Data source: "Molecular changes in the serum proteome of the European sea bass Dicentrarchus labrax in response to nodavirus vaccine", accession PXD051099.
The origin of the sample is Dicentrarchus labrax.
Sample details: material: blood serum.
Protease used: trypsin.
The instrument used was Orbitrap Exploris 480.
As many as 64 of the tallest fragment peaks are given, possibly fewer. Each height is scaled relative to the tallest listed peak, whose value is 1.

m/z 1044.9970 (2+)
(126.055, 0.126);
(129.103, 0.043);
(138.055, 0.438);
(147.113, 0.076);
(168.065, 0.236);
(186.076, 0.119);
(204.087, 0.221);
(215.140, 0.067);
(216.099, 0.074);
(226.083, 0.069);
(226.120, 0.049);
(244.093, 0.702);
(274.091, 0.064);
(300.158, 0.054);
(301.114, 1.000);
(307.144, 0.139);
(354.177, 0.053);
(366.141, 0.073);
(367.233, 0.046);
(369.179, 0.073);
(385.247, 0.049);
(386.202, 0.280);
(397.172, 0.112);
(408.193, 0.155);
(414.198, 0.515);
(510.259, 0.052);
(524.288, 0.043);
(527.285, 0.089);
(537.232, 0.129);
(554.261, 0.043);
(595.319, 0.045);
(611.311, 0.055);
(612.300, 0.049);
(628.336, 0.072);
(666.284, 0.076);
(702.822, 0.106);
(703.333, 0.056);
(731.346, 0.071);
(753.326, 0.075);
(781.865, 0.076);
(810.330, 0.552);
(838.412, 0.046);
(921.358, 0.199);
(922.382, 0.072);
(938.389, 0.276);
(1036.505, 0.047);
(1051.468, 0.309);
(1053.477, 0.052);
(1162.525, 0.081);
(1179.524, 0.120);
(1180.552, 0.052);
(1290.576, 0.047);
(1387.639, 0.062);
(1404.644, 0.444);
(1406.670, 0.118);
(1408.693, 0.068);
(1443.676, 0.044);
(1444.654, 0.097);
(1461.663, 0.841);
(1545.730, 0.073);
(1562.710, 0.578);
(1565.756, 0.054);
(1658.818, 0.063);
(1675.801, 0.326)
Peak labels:
129.103: y1-H2O
147.113: y1
215.140: internal-LT
216.099: a2
226.083: b2-H2O
226.120: internal-PQ
244.093: b2
300.158: internal-EGI
301.114: b3
307.144: y2
354.177: internal-PQQ
385.247: internal-GILT
386.202: a4
397.172: b4-NH3
408.193: y3
414.198: b4
510.259: b5-NH3
527.285: b5
537.232: y4
595.319: internal-PQQLQ
611.311: b6-NH3
628.336: b6
666.284: y5
702.822: y12++
731.346: y13++
781.865: y14++
810.330: y7
838.412: y15++
921.358: y8-NH3
938.389: y8
1051.468: y9
1179.524: y10
1290.576: y11-NH3
1387.639: y12-NH3
1404.644: y12
1406.670: b14-NH3
1443.676: y13-H2O
1444.654: y13-NH3
1461.663: y13
1562.710: y14
1675.801: y15
Call: NEGILTGPQQLQGSEETC[+57.0215]K
Assignment confidence: 99%
Modifications: carbamidomethylation on C18 | Calculated mass: 2087.9793 Da | Explained intensity: 79% | Observed mass: 2087.979 Da | Residues whose order the peaks leave open: N1-E2, P8-Q9, G13-S14